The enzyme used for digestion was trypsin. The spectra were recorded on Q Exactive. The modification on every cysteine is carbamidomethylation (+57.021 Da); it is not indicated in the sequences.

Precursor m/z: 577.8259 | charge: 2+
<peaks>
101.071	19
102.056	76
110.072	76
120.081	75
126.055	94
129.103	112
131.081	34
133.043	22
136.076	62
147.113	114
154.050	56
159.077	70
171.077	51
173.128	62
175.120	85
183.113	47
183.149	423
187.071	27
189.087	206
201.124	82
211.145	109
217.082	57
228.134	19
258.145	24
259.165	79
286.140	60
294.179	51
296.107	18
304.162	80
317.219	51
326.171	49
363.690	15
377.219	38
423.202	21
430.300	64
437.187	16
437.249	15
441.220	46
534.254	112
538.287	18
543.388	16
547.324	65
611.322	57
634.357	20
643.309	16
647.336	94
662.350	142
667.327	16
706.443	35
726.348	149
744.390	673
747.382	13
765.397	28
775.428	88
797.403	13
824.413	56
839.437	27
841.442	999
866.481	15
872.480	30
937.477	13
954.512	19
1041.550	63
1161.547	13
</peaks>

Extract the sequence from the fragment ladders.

In neutral form, the 2+ precursor at m/z 577.8259 has a mass of 1153.637 Da.

Here is the y series, read from the C-terminus and starting from water plus a proton (19.018):
y1 175.120: +156.102 = R
y2 304.162: +129.042 = E
y4 534.254: +230.092 = a gap (could be E + T, or M + V, in either order)
y5 647.336: +113.082 = L/I
y6 744.390: +97.054 = P
y7 841.442: +97.052 = P
y9 1041.550: +200.108 = a gap (could be L/I + S, or T + V, in either order)
Step from the last y ion to MH+: 113.09 = L/I

Sequence with mass gaps: L{200.108}PPL{230.092}ER. I and L are not distinguished.

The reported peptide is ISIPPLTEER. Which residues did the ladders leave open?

200.108: SI, 200.116 by calculation
230.092: TE, 230.090 by calculation
Peptide mass: 1153.634 Da (calculated).

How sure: almost certain, 99%
Fragment ions: {"175.120": "y1", "304.162": "y2", "534.254": "y4", "647.336": "y5", "744.390": "y6", "841.442": "y7", "1041.550": "y9", "201.124": "b2", "363.690": "y6-H2O 2+", "824.413": "y7-NH3", "183.113": "b2-H2O", "173.128": "a2", "183.149": "int(IP-CO)", "211.145": "int(IP)", "538.287": "int(PPLTE)", "667.327": "int(PPLTEE)", "102.056": "Imm-E"}
Likely co-fragmented peptide: SEPIDGLM[+15.9949]FK, 2+, precursor 576.79. Ions: y1 147.113, b2 217.082, y2 294.179, y3 441.220, y5 611.322, y6 726.348, y7 839.437